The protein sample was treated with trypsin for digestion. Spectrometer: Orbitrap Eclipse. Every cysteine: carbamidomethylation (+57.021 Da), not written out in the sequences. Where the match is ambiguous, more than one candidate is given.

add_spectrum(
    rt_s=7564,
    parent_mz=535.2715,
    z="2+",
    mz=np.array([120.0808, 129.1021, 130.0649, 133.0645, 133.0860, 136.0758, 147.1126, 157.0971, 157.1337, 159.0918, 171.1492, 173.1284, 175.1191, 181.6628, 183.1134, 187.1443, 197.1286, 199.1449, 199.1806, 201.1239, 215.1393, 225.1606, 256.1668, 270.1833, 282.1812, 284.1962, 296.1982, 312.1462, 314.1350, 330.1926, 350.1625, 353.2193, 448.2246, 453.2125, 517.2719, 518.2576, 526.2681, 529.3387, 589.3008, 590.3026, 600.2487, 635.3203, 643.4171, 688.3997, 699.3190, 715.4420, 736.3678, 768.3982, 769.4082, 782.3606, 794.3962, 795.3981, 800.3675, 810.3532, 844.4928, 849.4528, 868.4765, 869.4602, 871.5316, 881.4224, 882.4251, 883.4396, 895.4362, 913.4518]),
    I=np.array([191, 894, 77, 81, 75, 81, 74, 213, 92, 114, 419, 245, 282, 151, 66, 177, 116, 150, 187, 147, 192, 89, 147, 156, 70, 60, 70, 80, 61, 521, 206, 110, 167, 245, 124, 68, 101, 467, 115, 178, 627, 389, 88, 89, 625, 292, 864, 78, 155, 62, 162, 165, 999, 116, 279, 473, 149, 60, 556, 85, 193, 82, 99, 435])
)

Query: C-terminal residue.
Residue: arginine (R).

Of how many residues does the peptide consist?
Its length is 9 residues.

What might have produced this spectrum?
GVLTVM(ox)YDR
Confidence in the match: almost certain

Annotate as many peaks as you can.
129.1021  a2+
136.0758  Imm-Y
157.0971  b2+
175.1191  y1+
270.1833  b3+
350.1625  y5++
353.2193  b4-H2O+
448.2246  y7-H2O++
453.2125  y3+
526.2681  p-H2O++
600.2487  y4+
635.3203  y5-CH4SO+
699.3190  y5+
736.3678  y6-CH4SO+
782.3606  y6-H2O+
800.3675  y6+
849.4528  y7-CH4SO+
895.4362  b8+
913.4518  y7+